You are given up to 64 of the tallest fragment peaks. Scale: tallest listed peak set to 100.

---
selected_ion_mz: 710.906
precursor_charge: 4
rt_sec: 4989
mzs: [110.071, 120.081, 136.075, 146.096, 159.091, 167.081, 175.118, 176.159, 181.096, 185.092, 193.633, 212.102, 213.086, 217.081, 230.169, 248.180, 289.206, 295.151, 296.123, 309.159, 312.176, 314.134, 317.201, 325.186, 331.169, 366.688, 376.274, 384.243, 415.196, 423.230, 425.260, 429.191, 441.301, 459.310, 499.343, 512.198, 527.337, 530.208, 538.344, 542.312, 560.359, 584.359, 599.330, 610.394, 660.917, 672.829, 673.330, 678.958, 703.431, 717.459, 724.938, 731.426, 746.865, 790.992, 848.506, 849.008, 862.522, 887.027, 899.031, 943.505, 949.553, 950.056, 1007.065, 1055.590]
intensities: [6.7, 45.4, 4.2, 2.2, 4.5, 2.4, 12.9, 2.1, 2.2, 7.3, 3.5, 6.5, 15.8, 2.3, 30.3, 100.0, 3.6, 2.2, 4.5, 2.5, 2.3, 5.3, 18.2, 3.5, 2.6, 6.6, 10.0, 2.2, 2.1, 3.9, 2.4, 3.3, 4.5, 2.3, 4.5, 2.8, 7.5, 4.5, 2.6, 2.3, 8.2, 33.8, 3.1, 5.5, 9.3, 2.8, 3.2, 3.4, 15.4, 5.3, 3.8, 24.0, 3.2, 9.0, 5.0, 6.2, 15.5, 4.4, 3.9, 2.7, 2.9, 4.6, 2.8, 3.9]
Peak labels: 175.118: y1 | 312.176: y2 | 425.260: y3 | 538.344: y4 | 862.522: y7 | 610.394: y8 2+ | 660.917: y9 2+ | 717.459: y10 2+ | 790.992: y11 2+ | 848.506: y12 2+ | 899.031: y13 2+ | 949.553: y14 2+ | 1007.065: y15 2+ | 1055.590: y16 2+ | 317.201: b1 | 527.337: b3 | 584.359: b4 | 731.426: b5 | 943.505: b7 | 295.151: y2-NH3 | 289.206: a1 | 499.343: a3 | 703.431: a5 | 185.092: int. PD-CO | 212.102: int. PN | 213.086: int. PD | 217.081: int. DT | 296.123: int. PDT-H2O | 314.134: int. PDT | 325.186: int. PNI | 441.301: int. TK[TMT6plex]-H2O | 459.310: int. TK[TMT6plex] | 530.208: int. PDTTD | 110.071: Imm-H | 120.081: Imm-F | 230.169: cleaved tag | 849.008: y12 2+ isotope | 950.056: y14 2+ isotope
Match: [TMT6plex]-SPIGFPDTTDFLTK[TMT6plex]PNIILHR
ID confidence: 0.99
Theoretical neutral mass: 2839.6002 Da
Intensity explained: 64%
Bond coverage: 17 of 20
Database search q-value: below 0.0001
From protein: cGMP-inhibited 3',5'-cyclic phosphodiesterase 3B (Pde3b, Q61409)
Protein positions: 512-532
Stretches of unproven order: P2-I3, P15-I17

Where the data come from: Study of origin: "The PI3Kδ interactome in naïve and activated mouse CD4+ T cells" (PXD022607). The sample analysed here came from Mus musculus. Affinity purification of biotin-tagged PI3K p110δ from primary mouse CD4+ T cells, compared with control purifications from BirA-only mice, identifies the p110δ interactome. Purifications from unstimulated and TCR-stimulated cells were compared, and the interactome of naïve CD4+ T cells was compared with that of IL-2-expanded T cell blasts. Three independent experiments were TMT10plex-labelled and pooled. Digested with trypsin. Spectra were recorded on Q Exactive Plus using HCD fragmentation.